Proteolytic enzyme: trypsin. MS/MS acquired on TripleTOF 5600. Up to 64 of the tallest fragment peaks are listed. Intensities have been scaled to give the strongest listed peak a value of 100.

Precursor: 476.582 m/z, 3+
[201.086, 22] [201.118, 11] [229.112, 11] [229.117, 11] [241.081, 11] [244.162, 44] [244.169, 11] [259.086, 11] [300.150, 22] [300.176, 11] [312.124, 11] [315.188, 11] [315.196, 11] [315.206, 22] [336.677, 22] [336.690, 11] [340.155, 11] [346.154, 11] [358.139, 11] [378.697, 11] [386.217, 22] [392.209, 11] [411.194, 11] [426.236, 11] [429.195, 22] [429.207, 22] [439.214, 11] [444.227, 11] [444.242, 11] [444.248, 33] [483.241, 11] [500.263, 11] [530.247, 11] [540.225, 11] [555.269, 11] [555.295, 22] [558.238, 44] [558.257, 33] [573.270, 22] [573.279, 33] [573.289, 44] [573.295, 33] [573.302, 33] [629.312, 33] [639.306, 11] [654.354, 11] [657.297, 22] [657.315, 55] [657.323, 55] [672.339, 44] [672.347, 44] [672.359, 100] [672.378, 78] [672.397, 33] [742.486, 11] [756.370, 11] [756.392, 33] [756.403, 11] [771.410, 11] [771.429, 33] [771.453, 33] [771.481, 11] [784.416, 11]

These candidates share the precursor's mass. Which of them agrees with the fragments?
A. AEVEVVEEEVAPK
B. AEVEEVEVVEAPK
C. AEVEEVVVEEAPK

C - AEVEEVVVEEAPK.

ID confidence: 99%
Matched peaks: 244.169 -> y2, 315.206 -> y3, 444.248 -> y4, 573.289 -> y5, 672.359 -> y6, 336.677 -> y6²⁺, 771.429 -> y7, 386.217 -> y7²⁺, 500.263 -> y9²⁺, 201.086 -> b2, 300.150 -> b3, 429.195 -> b4, 558.238 -> b5, 657.315 -> b6, 756.370 -> b7, 426.236 -> y4-H2O, 555.269 -> y5-H2O, 654.354 -> y6-H2O, 411.194 -> b4-H2O, 540.225 -> b5-H2O, 639.306 -> b6-H2O, 530.247 -> a5, 629.312 -> a6